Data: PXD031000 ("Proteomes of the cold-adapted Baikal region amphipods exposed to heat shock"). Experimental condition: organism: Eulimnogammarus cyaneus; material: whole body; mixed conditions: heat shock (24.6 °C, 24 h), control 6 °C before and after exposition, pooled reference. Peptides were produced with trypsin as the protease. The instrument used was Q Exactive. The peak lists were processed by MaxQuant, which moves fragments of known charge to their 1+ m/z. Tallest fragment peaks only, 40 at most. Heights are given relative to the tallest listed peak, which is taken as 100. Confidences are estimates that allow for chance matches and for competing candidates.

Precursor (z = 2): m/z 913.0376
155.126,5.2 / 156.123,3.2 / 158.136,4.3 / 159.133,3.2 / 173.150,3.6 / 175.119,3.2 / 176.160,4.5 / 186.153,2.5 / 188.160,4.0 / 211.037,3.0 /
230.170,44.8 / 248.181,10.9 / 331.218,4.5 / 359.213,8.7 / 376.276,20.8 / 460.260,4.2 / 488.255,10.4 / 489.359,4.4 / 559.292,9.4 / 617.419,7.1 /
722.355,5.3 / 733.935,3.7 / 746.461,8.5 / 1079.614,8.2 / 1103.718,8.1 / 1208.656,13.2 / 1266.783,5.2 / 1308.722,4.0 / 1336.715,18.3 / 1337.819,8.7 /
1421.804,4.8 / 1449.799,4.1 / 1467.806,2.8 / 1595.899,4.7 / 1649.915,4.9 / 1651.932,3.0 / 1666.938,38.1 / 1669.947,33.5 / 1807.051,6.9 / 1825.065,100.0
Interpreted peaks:
y1 +K[+229.1629] 376.276
y2 +I 489.359
y3 +Q 617.419
y4 +E 746.461
y5 +K[+229.1629] 1103.718
y6 +Y 1266.783
y7 +A 1337.819
y8^2 +E 733.935
b1 +[+229.1629]-E 359.213
b2 +E 488.255
b3 +A 559.292
b4 +Y 722.355
b5 +K[+229.1629] 1079.614
b6 +E 1208.656
b7 +Q 1336.715
b8 +I 1449.799
a1 331.218
a2 460.260
a7 1308.722
a8 1421.804
parent 1825.065
intact tag 230.170
Matches: {"[+229.1629]-EEAYK[+229.1629]EQIK[+229.1629]": "99%"}
Mods: a TMT 6/10/11-plex tag on the N-terminus, a TMT 6/10/11-plex tag on K5 and a TMT 6/10/11-plex tag on K9 | Share of listed intensity explained: 68% | Precursor neutral mass: 1824.061 Da | Order taken from the database: none